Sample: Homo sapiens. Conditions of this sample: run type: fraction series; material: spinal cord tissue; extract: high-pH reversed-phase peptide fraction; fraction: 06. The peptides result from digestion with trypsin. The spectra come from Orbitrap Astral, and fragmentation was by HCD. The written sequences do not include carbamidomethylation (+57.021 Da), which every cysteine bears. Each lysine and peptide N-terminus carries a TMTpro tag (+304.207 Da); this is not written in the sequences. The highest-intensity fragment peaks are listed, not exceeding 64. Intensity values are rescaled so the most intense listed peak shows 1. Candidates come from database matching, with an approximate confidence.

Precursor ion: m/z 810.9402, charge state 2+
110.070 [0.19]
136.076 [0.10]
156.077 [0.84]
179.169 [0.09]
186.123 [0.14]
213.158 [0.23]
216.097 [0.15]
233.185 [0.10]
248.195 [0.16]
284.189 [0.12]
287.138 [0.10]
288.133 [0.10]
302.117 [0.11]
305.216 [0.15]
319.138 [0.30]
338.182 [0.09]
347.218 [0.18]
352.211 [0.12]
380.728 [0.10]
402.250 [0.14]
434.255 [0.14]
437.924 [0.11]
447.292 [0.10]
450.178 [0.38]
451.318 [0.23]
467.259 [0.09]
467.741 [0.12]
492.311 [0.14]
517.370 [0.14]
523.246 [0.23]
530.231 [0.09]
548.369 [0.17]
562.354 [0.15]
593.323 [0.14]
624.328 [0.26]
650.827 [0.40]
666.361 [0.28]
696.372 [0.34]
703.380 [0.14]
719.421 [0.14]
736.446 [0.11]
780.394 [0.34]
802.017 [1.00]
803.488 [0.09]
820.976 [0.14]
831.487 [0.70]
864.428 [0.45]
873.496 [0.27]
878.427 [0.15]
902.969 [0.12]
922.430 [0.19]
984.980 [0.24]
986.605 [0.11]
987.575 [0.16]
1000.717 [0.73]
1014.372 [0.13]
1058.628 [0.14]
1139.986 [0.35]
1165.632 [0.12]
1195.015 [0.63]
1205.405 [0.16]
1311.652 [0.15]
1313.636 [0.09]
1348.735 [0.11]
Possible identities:
#1 VLNEAVGALMYH	0.99
Theoretical neutral mass: 1619.8666 Da | Precursor error: -0.5 ppm | Share of listed intensity explained: 23% | Backbone bonds with an ion: 7 of 11 | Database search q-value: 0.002 | Protein match: C-terminal-binding protein 1 (CTBP1, Q13363) | Position in protein: 66-77 | Organism: Homo sapiens | Neutral mass: 1619.866 Da | Cleavage: one end was not made by the enzyme
Fragment assignments: 110.070 -> Imm-H, 136.076 -> Imm-Y, 156.077 -> y1, 305.216 -> intact tag, 319.138 -> y2, 450.178 -> y3, 517.370 -> b2, 803.488 -> a5, 831.487 -> b5, 987.575 -> b7, 1058.628 -> b8